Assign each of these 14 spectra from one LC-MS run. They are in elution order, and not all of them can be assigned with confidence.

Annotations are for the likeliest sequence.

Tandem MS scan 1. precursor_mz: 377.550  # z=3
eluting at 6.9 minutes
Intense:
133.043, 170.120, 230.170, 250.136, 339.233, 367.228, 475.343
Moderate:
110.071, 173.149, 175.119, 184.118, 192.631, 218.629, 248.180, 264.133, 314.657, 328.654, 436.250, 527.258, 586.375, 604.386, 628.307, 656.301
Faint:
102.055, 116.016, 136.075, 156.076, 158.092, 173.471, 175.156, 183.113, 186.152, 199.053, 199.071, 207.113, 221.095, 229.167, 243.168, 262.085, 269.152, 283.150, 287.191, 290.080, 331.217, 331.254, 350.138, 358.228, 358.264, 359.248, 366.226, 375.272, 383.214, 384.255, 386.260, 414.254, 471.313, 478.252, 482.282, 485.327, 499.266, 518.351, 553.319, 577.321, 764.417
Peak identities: y1 at 175.119, y3 at 383.214, y4 at 482.282, y5 at 553.319, b1 at 331.217, b2 at 478.252, b3 at 577.321, y1-NH3 at 158.092, b2-CH4SO at 414.254, imm. H at 110.071, tag ion at 230.170
Top candidate: (+229.16)-TM(+15.99)VAVAHR at M+1
Posterior probability: 0.75

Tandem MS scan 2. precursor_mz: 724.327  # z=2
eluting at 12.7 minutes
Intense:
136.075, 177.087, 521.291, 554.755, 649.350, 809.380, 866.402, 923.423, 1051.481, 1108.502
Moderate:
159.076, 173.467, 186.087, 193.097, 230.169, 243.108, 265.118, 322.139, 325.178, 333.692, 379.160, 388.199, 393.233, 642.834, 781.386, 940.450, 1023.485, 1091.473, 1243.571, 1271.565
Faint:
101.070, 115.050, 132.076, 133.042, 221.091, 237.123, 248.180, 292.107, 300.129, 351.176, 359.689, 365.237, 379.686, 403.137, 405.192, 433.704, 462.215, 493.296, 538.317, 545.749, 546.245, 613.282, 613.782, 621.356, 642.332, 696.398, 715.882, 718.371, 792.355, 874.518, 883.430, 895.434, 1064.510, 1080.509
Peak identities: y2 at 177.087, b1 at 393.233, b2 at 521.291, b3 at 649.350, b4 at 809.380, b5 at 866.402, b6 at 923.423, b7 at 1051.481, b8 at 1108.502, b9 at 1271.565, y2-H2O at 159.076, y3-H2O at 322.139, y4-H2O at 379.160, b4-NH3 at 792.355, b8-NH3 at 1091.473, a1 at 365.237, a2 at 493.296, a3 at 621.356, a4 at 781.386, a6 at 895.434, a7 at 1023.485, a8 at 1080.509, a9 at 1243.571, internal GG at 115.050, internal GQ at 186.087, internal GY-CO at 193.097, internal GY at 221.091, internal YT-CO at 237.123, internal GGQ at 243.108, internal YT at 265.118, internal GGQG at 300.129, internal QC(+57.02)GG at 403.137, imm. Q at 101.070, imm. C(cam) at 133.042, imm. Y at 136.075, tag ion at 230.169
Top candidate: (+229.16)-YQQC(+57.02)GGQGYTG
Posterior probability: 0.99
Taxon: Chaetomium thermophilum
Residues the ladder does not order: T10-G11

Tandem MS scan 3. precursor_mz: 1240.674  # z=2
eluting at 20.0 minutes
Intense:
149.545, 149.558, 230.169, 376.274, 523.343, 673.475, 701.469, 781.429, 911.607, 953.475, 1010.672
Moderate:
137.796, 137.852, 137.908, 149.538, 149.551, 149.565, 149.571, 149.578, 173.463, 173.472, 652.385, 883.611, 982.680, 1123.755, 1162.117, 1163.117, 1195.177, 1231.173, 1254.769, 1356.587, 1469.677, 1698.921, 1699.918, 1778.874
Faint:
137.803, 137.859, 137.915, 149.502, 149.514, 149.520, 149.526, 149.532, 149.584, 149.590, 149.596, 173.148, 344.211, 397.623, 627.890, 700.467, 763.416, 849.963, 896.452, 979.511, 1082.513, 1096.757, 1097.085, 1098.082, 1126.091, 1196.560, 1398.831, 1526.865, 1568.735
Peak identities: y1 at 376.274, y2 at 523.343, y3 at 652.385, y4 at 781.429, y5 at 896.452, y6 at 953.475, y7 at 1082.513, y8 at 1196.560, y9 at 1356.587, y10 at 1469.677, y11 at 1568.735, y13 at 1778.874, y15^2+ at 1097.085, b2 at 344.211, b3 at 701.469, b5 at 911.607, b6 at 1010.672, b7 at 1123.755, b10 at 1526.865, b12 at 1698.921, b12^2+ at 849.963, y4-H2O at 763.416, a3 at 673.475, a5 at 883.611, a6 at 982.680, parent-H2O^2+ at 1231.173, tag ion at 230.169, b12 isotope at 1699.918
Top candidate: (+229.16)-GGK(+229.16)PIVIC(+57.02)NEGDEEFK(+229.16) at M+1
Posterior probability: 0.99
Taxon: Chaetomium thermophilum
Residues the ladder does not order: P4-I5

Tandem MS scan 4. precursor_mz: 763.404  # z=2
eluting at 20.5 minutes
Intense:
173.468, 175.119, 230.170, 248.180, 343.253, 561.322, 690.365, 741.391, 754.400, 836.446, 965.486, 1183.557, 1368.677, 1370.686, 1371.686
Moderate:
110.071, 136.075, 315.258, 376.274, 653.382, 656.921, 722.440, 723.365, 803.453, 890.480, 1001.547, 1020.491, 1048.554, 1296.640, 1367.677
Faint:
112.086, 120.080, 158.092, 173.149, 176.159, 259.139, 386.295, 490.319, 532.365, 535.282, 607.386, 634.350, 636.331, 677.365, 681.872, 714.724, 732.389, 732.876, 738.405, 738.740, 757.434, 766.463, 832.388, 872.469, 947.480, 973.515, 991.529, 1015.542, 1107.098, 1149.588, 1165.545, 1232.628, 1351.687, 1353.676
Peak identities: y1 at 175.119, y5 at 535.282, y6 at 636.331, y7 at 723.365, y8 at 836.446, y9 at 965.486, y10 at 1183.557, b1 at 343.253, b2 at 561.322, b3 at 690.365, b4 at 803.453, b5 at 890.480, b6 at 991.529, b7 at 1048.554, b8 at 1149.588, b10 at 1351.687, y1-NH3 at 158.092, y2-NH3 at 259.139, y9-H2O at 947.480, y10-H2O at 1165.545, b5-H2O at 872.469, b6-H2O at 973.515, b9-H2O at 1232.628, a1 at 315.258, parent-H2O^2+ at 754.400, imm. R-NH3 at 112.086, tag ion at 230.170
Top candidate: (+229.16)-LW(+31.99)ELSTGTTTR
Posterior probability: 0.90
Taxon: Chaetomium thermophilum
Residues the ladder does not order: none

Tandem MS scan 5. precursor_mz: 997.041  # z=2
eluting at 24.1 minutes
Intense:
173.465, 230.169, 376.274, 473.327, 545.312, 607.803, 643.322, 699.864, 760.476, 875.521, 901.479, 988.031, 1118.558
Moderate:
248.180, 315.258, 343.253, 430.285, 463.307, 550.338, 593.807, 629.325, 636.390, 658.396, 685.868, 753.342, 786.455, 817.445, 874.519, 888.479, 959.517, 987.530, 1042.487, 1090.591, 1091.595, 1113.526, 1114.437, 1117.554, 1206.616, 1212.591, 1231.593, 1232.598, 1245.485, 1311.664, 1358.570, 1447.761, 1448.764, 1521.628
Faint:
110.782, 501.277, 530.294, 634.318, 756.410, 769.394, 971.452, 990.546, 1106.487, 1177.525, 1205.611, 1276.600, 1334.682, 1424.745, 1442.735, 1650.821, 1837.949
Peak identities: y1 at 376.274, y2 at 463.307, y3 at 550.338, y5 at 760.476, y6 at 874.519, y8 at 1090.591, y9 at 1205.611, b1 at 343.253, b2 at 430.285, b3 at 545.312, b4 at 658.396, b5 at 786.455, b6 at 901.479, b8 at 1117.554, b9 at 1231.593, a1 at 315.258, parent-NH3^2+ at 987.530, tag ion at 230.169, y6 isotope at 875.521, parent-NH3^2+ isotope at 988.031, y8 isotope at 1091.595, b8 isotope at 1118.558, y9 isotope at 1206.616, b9 isotope at 1232.598
Top candidate: (+229.16)-LSDLQDTDNPLSSK(+229.16) at M+2
Posterior probability: 0.99
Taxon: Chaetomium thermophilum
Residues the ladder does not order: T7-D8, P10-L11

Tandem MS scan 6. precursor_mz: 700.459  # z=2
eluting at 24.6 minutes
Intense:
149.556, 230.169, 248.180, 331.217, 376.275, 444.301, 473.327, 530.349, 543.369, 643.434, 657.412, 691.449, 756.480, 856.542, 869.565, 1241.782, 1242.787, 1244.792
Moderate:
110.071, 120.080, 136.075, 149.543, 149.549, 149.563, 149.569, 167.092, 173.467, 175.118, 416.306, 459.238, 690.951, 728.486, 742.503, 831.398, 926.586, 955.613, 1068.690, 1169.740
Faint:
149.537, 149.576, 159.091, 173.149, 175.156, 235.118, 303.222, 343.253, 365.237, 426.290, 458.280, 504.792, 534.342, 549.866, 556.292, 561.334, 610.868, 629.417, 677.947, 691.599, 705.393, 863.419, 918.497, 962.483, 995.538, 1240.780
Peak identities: y1 at 376.275, y2 at 473.327, y3 at 530.349, y4 at 643.434, y5 at 742.503, y6 at 856.542, y7 at 955.613, y8 at 1068.690, b1 at 331.217, b2 at 444.301, b3 at 543.369, b4 at 657.412, b5 at 756.480, b6 at 869.565, b7 at 926.586, b2-H2O at 426.290, a1 at 303.222, a2 at 416.306, a4 at 629.417, a5 at 728.486, parent-H2O^2+ at 690.951, parent-NH3^2+ at 691.449, tag ion at 230.169
Top candidate: (+229.16)-TIVNVLGPK(+229.16) at M+1
Posterior probability: 0.99
Taxon: Chaetomium thermophilum
Residues the ladder does not order: none

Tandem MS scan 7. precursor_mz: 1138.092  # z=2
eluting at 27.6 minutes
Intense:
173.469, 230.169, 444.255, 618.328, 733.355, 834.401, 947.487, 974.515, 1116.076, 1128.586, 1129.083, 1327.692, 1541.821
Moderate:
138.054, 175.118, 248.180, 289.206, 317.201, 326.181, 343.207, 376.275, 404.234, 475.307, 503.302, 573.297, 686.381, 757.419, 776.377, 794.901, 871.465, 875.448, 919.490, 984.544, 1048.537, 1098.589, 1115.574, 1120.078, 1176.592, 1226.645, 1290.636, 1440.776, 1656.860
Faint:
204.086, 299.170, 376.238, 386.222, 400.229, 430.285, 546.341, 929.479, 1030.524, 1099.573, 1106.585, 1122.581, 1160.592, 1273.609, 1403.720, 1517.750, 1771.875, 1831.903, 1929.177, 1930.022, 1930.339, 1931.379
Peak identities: y1 at 175.118, y3 at 343.207, y4 at 444.255, y5 at 573.297, y6 at 686.381, y7 at 757.419, y8 at 871.465, y9 at 984.544, y10 at 1098.589, y11 at 1226.645, y12 at 1327.692, y13 at 1440.776, y14 at 1541.821, y15 at 1656.860, y16 at 1771.875, b1 at 317.201, b2 at 404.234, b3 at 503.302, b4 at 618.328, b5 at 733.355, b6 at 834.401, b7 at 947.487, b8 at 1048.537, b9 at 1176.592, b10 at 1290.636, b11 at 1403.720, b12 at 1517.750, y3-NH3 at 326.181, b2-H2O at 386.222, b7-H2O at 929.479, b8-H2O at 1030.524, b10-NH3 at 1273.609, a1 at 289.206, a2 at 376.238, a3 at 475.307, a7 at 919.490, parent-H2O^2+ at 1128.586, parent-NH3^2+ at 1129.083, internal LNA at 299.170, tag ion at 230.169
Top candidate: (+229.16)-SSVDDTITQNLNALETPAR at M+1
Posterior probability: 0.99
Taxon: Chaetomium thermophilum
Residues the ladder does not order: P17-A18

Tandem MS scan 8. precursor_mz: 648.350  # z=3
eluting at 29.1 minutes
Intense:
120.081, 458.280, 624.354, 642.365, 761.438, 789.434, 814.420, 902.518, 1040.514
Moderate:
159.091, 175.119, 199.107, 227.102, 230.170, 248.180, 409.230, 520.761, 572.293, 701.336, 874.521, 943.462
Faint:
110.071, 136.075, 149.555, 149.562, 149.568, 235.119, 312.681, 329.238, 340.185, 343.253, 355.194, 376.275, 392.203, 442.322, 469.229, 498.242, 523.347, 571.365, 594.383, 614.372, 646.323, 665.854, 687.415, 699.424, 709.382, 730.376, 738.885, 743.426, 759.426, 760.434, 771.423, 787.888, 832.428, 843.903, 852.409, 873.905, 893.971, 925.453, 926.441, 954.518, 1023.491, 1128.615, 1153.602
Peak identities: y1 at 175.119, y3 at 409.230, y4 at 572.293, y5 at 701.336, y6 at 814.420, y7 at 943.462, y8 at 1040.514, y8^2+ at 520.761, y9 at 1153.602, b1 at 343.253, b2 at 458.280, b4 at 642.365, b5 at 789.434, b6 at 902.518, b8 at 1128.615, y3-NH3 at 392.203, y7-H2O at 925.453, y7-NH3 at 926.441, y8-NH3 at 1023.491, b4-H2O at 624.354, b5-H2O at 771.423, a4 at 614.372, a5 at 761.438, a6 at 874.521, internal PE-CO at 199.107, internal PE at 227.102, internal PH at 235.119, internal LPE at 340.185, internal PEIE at 469.229, imm. H at 110.071, imm. F at 120.081, imm. Y at 136.075, tag ion at 230.170
Top candidate: (+229.16)-LDPSFLPEIEYPHR at M+1
Posterior probability: 0.99
Taxon: Chaetomium thermophilum
Residues the ladder does not order: P3-S4, P12-H13

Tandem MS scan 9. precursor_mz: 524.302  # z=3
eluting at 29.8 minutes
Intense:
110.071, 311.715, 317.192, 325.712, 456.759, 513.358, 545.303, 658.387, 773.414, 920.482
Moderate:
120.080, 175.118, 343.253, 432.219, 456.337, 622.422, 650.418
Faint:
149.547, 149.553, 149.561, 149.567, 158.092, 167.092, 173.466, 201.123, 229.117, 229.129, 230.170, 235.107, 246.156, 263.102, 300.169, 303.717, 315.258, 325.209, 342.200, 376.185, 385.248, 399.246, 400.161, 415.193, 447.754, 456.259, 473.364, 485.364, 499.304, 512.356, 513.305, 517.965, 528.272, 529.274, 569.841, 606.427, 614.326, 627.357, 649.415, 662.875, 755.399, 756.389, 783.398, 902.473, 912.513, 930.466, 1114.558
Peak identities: y1 at 175.118, y2 at 246.156, y3 at 317.192, y4 at 432.219, y5 at 545.303, y6 at 658.387, y7 at 773.414, y8 at 920.482, y9^2+ at 529.274, y10 at 1114.558, y11^2+ at 614.326, b1 at 343.253, b2 at 456.337, b3 at 513.358, b4 at 650.418, b4^2+ at 325.712, b5^2+ at 399.246, b6 at 912.513, b6^2+ at 456.759, b7^2+ at 513.305, b8^2+ at 569.841, b9^2+ at 627.357, b10^2+ at 662.875, y1-NH3 at 158.092, y2-NH3 at 229.129, y3-NH3 at 300.169, y4-NH3 at 415.193, y5-NH3 at 528.272, y7-H2O at 755.399, y7-NH3 at 756.389, y8-H2O at 902.473, b6-H2O^2+ at 447.754, a1 at 315.258, a3 at 485.364, a4 at 622.422, parent-H2O^3+ at 517.965, internal DL-CO at 201.123, internal DL at 229.117, internal FD-CO at 235.107, internal FD at 263.102, internal DLL at 342.200, internal FDL at 376.185, internal HFD at 400.161, imm. H at 110.071, imm. F at 120.080, tag ion at 230.170
Top candidate: (+229.16)-ILGHFDLLDAAR at M+1
Posterior probability: 0.99
Taxon: Chaetomium thermophilum
Residues the ladder does not order: none

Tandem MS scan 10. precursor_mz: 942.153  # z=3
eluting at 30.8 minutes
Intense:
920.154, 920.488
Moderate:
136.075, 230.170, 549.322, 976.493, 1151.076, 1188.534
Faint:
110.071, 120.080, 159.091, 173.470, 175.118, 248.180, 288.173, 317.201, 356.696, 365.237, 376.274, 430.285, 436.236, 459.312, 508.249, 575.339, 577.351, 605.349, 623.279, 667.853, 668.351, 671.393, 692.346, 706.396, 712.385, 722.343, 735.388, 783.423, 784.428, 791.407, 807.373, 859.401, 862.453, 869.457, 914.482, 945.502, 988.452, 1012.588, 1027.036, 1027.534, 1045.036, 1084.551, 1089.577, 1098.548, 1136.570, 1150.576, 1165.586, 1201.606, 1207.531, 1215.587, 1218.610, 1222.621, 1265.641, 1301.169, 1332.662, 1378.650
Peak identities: y1 at 376.274, y4 at 735.388, b1 at 317.201, b2 at 430.285, b3 at 577.351, b4 at 706.396, b5 at 869.457, b7 at 1027.534, b8 at 1084.551, b9 at 1215.587, b10 at 1378.650, b18^2+ at 1150.576, y2-CH4SO at 459.312, y4-CH4SO at 671.393, parent-CH4SO^3+ at 920.154, imm. F at 120.080, imm. Y at 136.075, tag ion at 230.170, parent-CH4SO^3+ isotope at 920.488, b18^2+ isotope at 1151.076
Top candidate: (+229.16)-SLFEYTGGMYPELITRPDM(+15.99)K(+229.16) at M+2
Posterior probability: 0.99
Taxon: Chaetomium thermophilum
Residues the ladder does not order: T6-G7, P11-R16, P17-D18

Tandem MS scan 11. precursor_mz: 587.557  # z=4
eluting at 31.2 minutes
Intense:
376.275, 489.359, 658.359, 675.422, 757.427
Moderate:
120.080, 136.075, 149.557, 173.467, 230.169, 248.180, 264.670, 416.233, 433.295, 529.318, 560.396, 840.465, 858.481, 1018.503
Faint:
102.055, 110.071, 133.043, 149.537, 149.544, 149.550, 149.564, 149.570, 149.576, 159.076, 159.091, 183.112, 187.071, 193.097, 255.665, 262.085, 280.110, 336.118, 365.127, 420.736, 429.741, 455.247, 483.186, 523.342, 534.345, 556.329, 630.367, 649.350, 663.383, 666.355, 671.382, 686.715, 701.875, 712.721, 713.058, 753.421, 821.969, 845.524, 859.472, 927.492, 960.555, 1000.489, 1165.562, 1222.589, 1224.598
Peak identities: y1 at 376.275, y2 at 489.359, y3 at 560.396, y4 at 675.422, y6 at 845.524, y7 at 960.555, b2 at 416.233, b3 at 529.318, b4 at 658.359, b5 at 757.427, b6 at 858.481, b7 at 1018.503, b8 at 1165.562, b9 at 1222.589, b6-H2O at 840.465, b7-H2O at 1000.489, a4 at 630.367, internal DA-CO at 159.076, internal DA at 187.071, internal TC(+57.02) at 262.085, internal GYD at 336.118, internal C(+57.02)FG at 365.127, internal FGYD at 483.186, imm. E at 102.055, imm. F at 120.080, imm. C(cam) at 133.043, imm. Y at 136.075, tag ion at 230.169
Top candidate: (+229.16)-ADIEVTC(+57.02)FGYDGIDAIK(+229.16) at M+2
Posterior probability: 0.99
Taxon: Chaetomium thermophilum
Residues the ladder does not order: A1-D2, G12-I13

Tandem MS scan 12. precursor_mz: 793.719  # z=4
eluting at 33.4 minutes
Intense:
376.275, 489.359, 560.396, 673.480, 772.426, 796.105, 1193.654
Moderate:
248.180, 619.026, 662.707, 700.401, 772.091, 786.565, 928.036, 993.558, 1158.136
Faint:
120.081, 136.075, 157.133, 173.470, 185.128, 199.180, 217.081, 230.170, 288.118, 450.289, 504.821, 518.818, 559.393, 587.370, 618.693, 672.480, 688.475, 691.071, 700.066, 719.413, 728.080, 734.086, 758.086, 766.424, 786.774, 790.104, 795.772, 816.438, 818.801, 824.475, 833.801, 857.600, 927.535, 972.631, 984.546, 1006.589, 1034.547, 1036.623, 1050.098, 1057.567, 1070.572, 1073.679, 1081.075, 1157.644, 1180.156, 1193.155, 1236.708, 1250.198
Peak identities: y1 at 376.275, y2 at 489.359, y3 at 560.396, y4 at 673.480, y5 at 786.565, y6 at 857.600, y7 at 972.631, y8 at 1073.679, b12^2+ at 928.036, b12^3+ at 619.026, b13^2+ at 993.558, b13^3+ at 662.707, b14^2+ at 1050.098, b14^3+ at 700.401, b15^3+ at 734.086, b16^2+ at 1158.136, b16^3+ at 772.426, b17^2+ at 1193.654, b17^3+ at 796.105, b18^2+ at 1250.198, b18^3+ at 833.801, b13-H2O^2+ at 984.546, internal AI-CO at 157.133, internal AI at 185.128, internal TD at 217.081, imm. Y at 136.075, tag ion at 230.170
Top candidate: TK(+229.16)K(+229.16)TPNHPTYLDMITDAIIALK(+229.16)
Posterior probability: 0.90
Taxon: Chaetomium thermophilum
Residues the ladder does not order: T1-D12

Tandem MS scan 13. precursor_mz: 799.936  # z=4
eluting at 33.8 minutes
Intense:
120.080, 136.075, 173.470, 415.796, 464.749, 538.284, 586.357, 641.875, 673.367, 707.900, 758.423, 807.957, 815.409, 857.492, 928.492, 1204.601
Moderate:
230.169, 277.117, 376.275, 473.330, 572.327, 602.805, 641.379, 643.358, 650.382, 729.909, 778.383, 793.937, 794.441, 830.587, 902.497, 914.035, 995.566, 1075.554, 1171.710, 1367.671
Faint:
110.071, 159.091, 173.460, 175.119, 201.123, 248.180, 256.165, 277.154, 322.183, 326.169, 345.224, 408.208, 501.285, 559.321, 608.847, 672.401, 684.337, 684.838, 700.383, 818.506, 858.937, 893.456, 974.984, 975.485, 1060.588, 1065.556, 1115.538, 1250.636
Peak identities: y1 at 376.275, y2 at 473.330, y3 at 830.587, y3^2+ at 415.796, y6 at 1171.710, y6^2+ at 586.357, y7^2+ at 650.382, y8^2+ at 707.900, y9^2+ at 758.423, y10^2+ at 807.957, y11^2+ at 857.492, y12^2+ at 914.035, y13^2+ at 995.566, b3 at 501.285, b4 at 572.327, b5 at 643.358, b6 at 700.383, b7 at 815.409, b8 at 928.492, b9 at 1075.554, b10 at 1204.601, b11 at 1367.671, y7-H2O^2+ at 641.379, y7-NH3^2+ at 641.875, internal VT at 201.123, internal FE at 277.117, internal YL at 277.154, imm. F at 120.080, imm. Y at 136.075, tag ion at 230.169
Top candidate: (+229.16)-AAEAAGDLFEYLVVTDQPEDK(+229.16)PK(+229.16) at M+3
Posterior probability: 0.99
Taxon: Chaetomium thermophilum
Residues the ladder does not order: A1-E3, P18-D20

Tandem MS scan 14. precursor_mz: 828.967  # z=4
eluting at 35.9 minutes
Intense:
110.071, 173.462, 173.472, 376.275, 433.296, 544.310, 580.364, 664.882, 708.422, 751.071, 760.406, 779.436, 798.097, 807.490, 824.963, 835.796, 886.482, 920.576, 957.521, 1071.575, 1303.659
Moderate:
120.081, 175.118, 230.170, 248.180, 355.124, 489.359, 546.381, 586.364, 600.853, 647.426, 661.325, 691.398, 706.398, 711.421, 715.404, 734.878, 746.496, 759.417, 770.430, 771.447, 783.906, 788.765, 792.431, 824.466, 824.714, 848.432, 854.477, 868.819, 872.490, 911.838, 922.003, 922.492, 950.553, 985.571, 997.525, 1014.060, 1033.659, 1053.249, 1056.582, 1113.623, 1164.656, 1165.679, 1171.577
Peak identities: y1 at 376.275, y2 at 433.296, y3 at 580.364, y4 at 708.422, y5 at 807.490, y6 at 920.576, y7 at 1033.659, y17^2+ at 1056.582, b7^2+ at 544.310, b8^2+ at 600.853, b9^2+ at 664.882, b10^2+ at 715.404, b11^2+ at 779.436, b13^2+ at 886.482, b14^2+ at 922.003, b15^2+ at 957.521, b16^2+ at 1014.060, b17^2+ at 1071.575, b18^3+ at 760.406, b19^3+ at 798.097, b20^3+ at 835.796, b21^3+ at 868.819, y4-NH3 at 691.398, b10-H2O^2+ at 706.398, b11-H2O^2+ at 770.430, parent-NH3^4+ at 824.466, imm. H at 110.071, imm. F at 120.081, tag ion at 230.170, parent-NH3^4+ isotope at 824.714, parent-NH3^4+ 2nd isotope at 824.963
Top candidate: (+229.16)-AK(+229.16)AEGGDIQTQVDAALDHLLVQFGK(+229.16) at M+1
Posterior probability: 0.99
Taxon: Chaetomium thermophilum
Residues the ladder does not order: A1-D7, V12-D13

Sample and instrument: The sample originates from Thermochaetoides thermophila. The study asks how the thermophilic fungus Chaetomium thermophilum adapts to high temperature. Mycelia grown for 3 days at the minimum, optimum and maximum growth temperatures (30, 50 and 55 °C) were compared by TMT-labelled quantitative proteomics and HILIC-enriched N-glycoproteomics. Sample details: strain: CGMCC 3.17990; material: mycelium; medium: CCM medium; time: 3 days growth; temperature: 30, 50 and 55 °C mixed in one TMT set; fraction: 13. Protein cleavage by trypsin. Measured on Q Exactive Plus (HCD).